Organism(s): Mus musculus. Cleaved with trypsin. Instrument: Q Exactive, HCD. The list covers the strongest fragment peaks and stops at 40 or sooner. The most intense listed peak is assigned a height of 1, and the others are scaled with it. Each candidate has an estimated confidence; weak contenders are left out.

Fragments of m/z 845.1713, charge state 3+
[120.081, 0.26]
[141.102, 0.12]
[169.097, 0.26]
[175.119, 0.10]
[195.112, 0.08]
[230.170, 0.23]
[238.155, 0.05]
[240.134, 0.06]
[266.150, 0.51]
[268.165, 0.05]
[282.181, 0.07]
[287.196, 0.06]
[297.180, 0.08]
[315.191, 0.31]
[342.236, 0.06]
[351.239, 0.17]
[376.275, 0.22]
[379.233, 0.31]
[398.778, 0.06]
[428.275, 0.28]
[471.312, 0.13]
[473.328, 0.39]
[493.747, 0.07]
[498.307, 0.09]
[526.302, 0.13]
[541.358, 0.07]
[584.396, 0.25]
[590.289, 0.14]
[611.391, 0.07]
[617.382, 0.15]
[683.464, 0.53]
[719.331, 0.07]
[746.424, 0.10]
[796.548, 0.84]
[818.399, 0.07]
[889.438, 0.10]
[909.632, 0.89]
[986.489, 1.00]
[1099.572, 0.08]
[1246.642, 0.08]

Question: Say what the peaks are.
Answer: 175.119 y1; 590.289 y5; 719.331 y6; 818.399 y7; 889.438 y8; 986.489 y9; 493.747 y9++; 1099.572 y10; 1246.642 y11; 471.312 b2; 584.396 b3; 683.464 b4; 796.548 b5; 909.632 b6; 141.102 internal-PA-CO; 169.097 internal-PA; 195.112 internal-PP; 266.150 internal-PPA; 268.165 internal-PAV; 282.181 internal-PAL; 379.233 internal-LPPA; 526.302 internal-PPALF; 120.081 imm(F); 230.170 cleaved tag

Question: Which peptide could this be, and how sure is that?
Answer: (tmt)-LQLVLLPPALFIPAVESEAQR
Match confidence: high, 99%

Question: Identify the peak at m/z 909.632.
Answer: The peak at m/z 909.632 is the ion b6, which here means the first 6 residues (LQLVLL), charge 1+.

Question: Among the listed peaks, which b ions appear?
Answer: b2, b3, b4, b5 and b6.

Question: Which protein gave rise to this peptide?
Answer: Dipeptidyl peptidase 9 (Dpp9, Q8BVG4), residues 375 to 395.